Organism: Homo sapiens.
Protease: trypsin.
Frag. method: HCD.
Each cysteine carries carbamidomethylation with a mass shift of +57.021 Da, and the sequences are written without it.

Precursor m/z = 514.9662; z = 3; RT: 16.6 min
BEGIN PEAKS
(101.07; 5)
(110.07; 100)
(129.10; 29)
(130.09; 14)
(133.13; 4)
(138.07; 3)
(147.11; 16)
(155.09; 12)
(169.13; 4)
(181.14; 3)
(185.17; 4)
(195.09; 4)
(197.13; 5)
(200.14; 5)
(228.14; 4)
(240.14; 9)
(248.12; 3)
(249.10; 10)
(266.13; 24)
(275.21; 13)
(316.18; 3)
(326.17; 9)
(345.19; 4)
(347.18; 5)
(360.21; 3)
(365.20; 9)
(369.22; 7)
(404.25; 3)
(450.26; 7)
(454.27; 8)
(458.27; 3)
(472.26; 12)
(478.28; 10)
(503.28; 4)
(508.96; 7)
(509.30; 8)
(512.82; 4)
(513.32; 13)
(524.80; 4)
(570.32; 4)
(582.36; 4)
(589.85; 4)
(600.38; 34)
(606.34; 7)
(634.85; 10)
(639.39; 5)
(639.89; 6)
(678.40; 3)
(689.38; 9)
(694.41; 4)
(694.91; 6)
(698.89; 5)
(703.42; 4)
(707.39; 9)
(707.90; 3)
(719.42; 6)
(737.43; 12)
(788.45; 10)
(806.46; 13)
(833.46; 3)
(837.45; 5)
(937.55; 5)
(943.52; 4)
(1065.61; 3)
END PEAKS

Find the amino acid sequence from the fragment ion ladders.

The neutral mass calculated from the precursor m/z 514.9662 and charge 3+ is 1541.877 Da.

y series, C-terminal residue first, counted from water plus a proton (19.018):
y1 147.11: +128.09 = K
y2 275.21: +128.10 = K
y3 404.25: +129.04 = E
y5 600.38: +196.13 = a gap that may be P + V (this step gives no order)
y6 737.43: +137.05 = H
y8 937.55: +200.12 = a gap that may be L/I + S, or T + V (this step gives no order)
y9 1065.61: +128.06 = Q
The gap from the last y ion to the whole peptide (MH+) is 477.27, which corresponds to an unassigned stretch

Starting from a proton (1.007), the b series reads from the N-terminus:
b2 266.13: +265.12 = a gap that may be H + Q (this step gives no order)
b3 365.20: +99.07 = V
b4 478.28: +113.08 = L/I
b5 606.34: +128.06 = Q
b6 707.39: +101.05 = T
b7 806.46: +99.07 = V
b8 943.52: +137.06 = H

Sequence with mass gaps: [gap 265.12]VLQTVH[gap 196.13]EKK. Read L as L or I.

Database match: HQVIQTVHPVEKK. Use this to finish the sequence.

- HQ: calculated 265.117, observed 265.12
- PV: calculated 196.121, observed 196.13
Its calculated mass is 1541.868 Da, and the precursor gives 1541.877.

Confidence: 99%
Peak identities: [(101.07, "imm(Q)"), (110.07, "imm(H)"), (129.10, "y1-H2O"), (130.09, "y1-NH3"), (147.11, "y1"), (169.13, "internal PV-CO"), (197.13, "internal PV"), (200.14, "internal QV-CO"), (228.14, "internal QV"), (248.12, "b2-H2O"), (249.10, "b2-NH3"), (266.13, "b2"), (275.21, "y2"), (326.17, "internal PVE"), (345.19, "b6-H2O++"), (347.18, "b3-H2O"), (360.21, "y6-H2O++"), (365.20, "b3"), (369.22, "y6++"), (404.25, "y3"), (454.27, "internal PVEK"), (472.26, "b8++"), (478.28, "b4"), (508.96, "prec-H2O+++"), (509.30, "prec-H2O+++ 13C"), (524.80, "y9-NH3++"), (570.32, "b10++"), (582.36, "y5-H2O"), (589.85, "y10++"), (600.38, "y5"), (606.34, "b5"), (634.85, "b11++"), (639.39, "y11++"), (639.89, "y11++ 13C"), (689.38, "b6-H2O"), (694.41, "y12-H2O++"), (694.91, "y12-NH3++"), (698.89, "b12++"), (703.42, "y12++"), (707.39, "b6"), (719.42, "y6-H2O"), (737.43, "y6"), (788.45, "b7-H2O"), (806.46, "b7"), (937.55, "y8"), (943.52, "b8"), (1065.61, "y9")]